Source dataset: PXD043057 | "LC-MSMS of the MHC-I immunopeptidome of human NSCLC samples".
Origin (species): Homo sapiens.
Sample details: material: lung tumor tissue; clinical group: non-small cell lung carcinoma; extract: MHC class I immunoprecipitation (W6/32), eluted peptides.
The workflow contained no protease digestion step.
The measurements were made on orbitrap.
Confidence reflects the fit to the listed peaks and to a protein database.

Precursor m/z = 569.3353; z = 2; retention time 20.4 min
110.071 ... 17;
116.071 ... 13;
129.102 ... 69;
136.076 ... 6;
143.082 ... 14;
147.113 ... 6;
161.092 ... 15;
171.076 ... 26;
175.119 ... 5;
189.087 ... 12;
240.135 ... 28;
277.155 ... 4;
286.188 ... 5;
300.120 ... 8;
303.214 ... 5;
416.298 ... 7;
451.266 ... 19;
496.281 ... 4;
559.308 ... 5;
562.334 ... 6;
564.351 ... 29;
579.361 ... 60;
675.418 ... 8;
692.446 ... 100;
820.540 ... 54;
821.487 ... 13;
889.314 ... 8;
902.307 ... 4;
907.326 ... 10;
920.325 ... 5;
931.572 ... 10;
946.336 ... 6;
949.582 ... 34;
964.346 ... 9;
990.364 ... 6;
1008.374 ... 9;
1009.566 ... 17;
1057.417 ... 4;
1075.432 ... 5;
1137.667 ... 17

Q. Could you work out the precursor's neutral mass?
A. 1136.656 Da [(m/z − 1.00728) × 2].

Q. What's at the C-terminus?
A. K, lysine.

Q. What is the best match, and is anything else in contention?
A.
#1 STEKIYIRK (confident)

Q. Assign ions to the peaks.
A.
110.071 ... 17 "?";
116.071 ... 13 "?";
129.102 ... 69 "y1-H2O";
136.076 ... 6 "imm Y";
143.082 ... 14 "?";
147.113 ... 6 "y1";
161.092 ... 15 "a2";
171.076 ... 26 "b2-H2O";
175.119 ... 5 "?";
189.087 ... 12 "b2";
240.135 ... 28 "?";
277.155 ... 4 "internal-IY";
286.188 ... 5 "y2-NH3";
300.120 ... 8 "b3-H2O";
303.214 ... 5 "y2";
416.298 ... 7 "y3";
451.266 ... 19 "?";
496.281 ... 4 "b8^2";
559.308 ... 5 "b5";
562.334 ... 6 "y4-NH3";
564.351 ... 29 "?";
579.361 ... 60 "y4";
675.418 ... 8 "y5-NH3";
692.446 ... 100 "y5";
820.540 ... 54 "y6";
821.487 ... 13 "?";
889.314 ... 8 "?";
902.307 ... 4 "?";
907.326 ... 10 "?";
920.325 ... 5 "?";
931.572 ... 10 "y7-H2O";
946.336 ... 6 "?";
949.582 ... 34 "y7";
964.346 ... 9 "?";
990.364 ... 6 "?";
1008.374 ... 9 "?";
1009.566 ... 17 "?";
1057.417 ... 4 "?";
1075.432 ... 5 "?";
1137.667 ... 17 "precursor"

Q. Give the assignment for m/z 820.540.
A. The signal at m/z 820.540 is annotated y6: the last 6 residues (KIYIRK), charge 1+.